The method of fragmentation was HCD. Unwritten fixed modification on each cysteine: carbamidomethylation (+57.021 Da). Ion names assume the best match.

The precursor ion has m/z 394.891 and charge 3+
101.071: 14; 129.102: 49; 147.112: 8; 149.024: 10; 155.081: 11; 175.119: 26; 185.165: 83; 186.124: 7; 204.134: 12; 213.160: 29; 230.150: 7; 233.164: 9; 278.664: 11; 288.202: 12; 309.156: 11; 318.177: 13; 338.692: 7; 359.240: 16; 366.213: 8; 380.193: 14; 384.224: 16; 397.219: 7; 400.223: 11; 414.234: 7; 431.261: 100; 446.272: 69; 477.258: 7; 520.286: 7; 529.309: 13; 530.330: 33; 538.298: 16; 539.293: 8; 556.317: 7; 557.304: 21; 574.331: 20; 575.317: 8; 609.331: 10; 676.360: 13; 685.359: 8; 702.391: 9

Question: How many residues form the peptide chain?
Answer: 12 residues long.

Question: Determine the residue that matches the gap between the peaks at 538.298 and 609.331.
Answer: The residue matching the gap of 71.033 is alanine (A), residue mass 71.037.

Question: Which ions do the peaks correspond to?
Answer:
- y1 +R, 175.119
- y2 +L, 288.202
- y3 +A, 359.240
- y4 +S, 446.272
- y5 +Q, 574.331
- y7 +GA, 702.391
- y8++ +P, 400.223
- y10++ +PG, 477.258
- b2 +KT, 230.150
- b4 +PG, 384.224
- b6 +PG, 538.298
- b7 +A, 609.331
- y5-H2O, 556.317
- y5-NH3, 557.304
- y5-H2O++, 278.664
- y7-NH3, 685.359
- b4-H2O, 366.213
- b6-H2O, 520.286
- PGPG internal, 309.156
- PGPGA internal, 380.193
- imm(Q), 101.071

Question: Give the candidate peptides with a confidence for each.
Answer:
- KTPGPGAQSALR [high, 99%]

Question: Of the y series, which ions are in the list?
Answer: y1, y2, y3, y4, y5, y7, y8 and y10.

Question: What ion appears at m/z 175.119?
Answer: m/z 175.119 is due to y1, that is, the last residue (R), charge 1+.

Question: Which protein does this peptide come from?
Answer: Small ribosomal subunit protein uS11 (RPS14, P62263), residues 106 to 117.

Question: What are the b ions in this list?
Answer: b2, b4, b6 and b7.